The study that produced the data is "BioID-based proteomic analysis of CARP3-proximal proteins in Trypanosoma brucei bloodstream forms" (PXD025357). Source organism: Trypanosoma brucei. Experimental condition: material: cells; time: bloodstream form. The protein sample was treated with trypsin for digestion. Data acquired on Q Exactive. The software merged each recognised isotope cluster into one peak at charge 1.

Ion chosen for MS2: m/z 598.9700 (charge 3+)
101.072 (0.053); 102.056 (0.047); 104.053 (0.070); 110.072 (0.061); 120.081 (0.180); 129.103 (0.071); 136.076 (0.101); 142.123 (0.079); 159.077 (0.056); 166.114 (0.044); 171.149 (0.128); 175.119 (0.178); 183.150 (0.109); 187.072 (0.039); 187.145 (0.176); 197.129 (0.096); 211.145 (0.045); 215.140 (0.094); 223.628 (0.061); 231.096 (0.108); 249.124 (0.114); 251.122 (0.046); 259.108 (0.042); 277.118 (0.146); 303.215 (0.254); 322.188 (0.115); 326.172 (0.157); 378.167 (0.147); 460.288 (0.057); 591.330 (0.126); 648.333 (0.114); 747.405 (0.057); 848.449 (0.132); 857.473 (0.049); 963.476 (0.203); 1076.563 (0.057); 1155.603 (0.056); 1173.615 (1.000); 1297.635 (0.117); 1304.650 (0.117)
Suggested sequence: ITEFMPLDTVTEDKR
Posterior probability: 0.99
Modifications: none | Formula: C78H127N19O27S | Share of listed intensity explained: 75% | Bonds covered: 10 of 14 | Source protein: Replication protein A subunit (Tb11.01.0870, Q384B5) | Protein positions: 427-441 | Neutral mass: 1793.888 Da | Order taken from the database: I1-T2, E3-F4, T11-D13
Peak identities: E immonium at 102.056 | M immonium at 104.053 | F immonium at 120.081 | y1 at 175.119 | int(PL-CO) at 183.150 | a2 at 187.145 | b2-H2O at 197.129 | int(PL) at 211.145 | b2 at 215.140 | int(TE) at 231.096 | int(EF-CO) at 249.124 | int(EF-H2O) at 259.108 | int(EF) at 277.118 | y2 at 303.215 | b3-H2O at 326.172 | int(TEF) at 378.167 | y5 at 648.333 | y6 at 747.405 | y7 at 848.449 | y8 at 963.476 | y9 at 1076.563 | y10-H2O at 1155.603 | y10 at 1173.615 | y11 at 1304.650